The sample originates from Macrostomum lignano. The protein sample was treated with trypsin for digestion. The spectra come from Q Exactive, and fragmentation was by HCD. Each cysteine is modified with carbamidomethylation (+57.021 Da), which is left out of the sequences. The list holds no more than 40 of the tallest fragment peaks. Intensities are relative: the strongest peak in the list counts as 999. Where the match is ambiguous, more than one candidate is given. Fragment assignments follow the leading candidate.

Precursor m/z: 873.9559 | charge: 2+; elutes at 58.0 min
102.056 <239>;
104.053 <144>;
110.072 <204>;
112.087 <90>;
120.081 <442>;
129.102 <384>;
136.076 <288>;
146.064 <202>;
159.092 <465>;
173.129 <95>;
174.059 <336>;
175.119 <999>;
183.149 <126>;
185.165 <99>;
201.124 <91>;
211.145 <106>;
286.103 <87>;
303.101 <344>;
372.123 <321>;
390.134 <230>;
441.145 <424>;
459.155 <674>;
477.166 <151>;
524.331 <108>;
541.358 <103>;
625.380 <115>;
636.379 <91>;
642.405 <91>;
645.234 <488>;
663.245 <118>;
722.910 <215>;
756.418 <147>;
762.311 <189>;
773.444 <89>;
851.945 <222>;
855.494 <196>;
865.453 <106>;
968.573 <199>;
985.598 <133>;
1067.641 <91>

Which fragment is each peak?
- 102.056: immonium E
- 104.053: immonium M
- 112.087: immonium R-NH3
- 146.064: a1
- 159.092: immonium W
- 174.059: b1
- 175.119: y1
- 183.149: internal PI-CO
- 211.145: internal PI
- 303.101: b2
- 372.123: b3-H2O
- 390.134: b3
- 459.155: b4-H2O
- 477.166: b4
- 524.331: y4-NH3
- 541.358: y4
- 625.380: y5-NH3
- 642.405: y5
- 645.234: b5-H2O
- 663.245: b5
- 722.910: y12^2
- 756.418: y6-NH3
- 762.311: b6
- 773.444: y6
- 855.494: y7-NH3
- 968.573: y8-NH3
- 985.598: y8
- 1067.641: y9-NH3

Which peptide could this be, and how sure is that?
[+42.0106]-MESSWVIVMTPIRR (99%)

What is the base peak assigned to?
At m/z 175.119 the ion is y1, which denotes the last residue (R), charge 1+.

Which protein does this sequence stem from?
Nucleoside phosphorylase domain-containing protein (BOX15_Mlig020606g3, A0A267F8A0), residues 3 to 16 (shared; other genes: 4).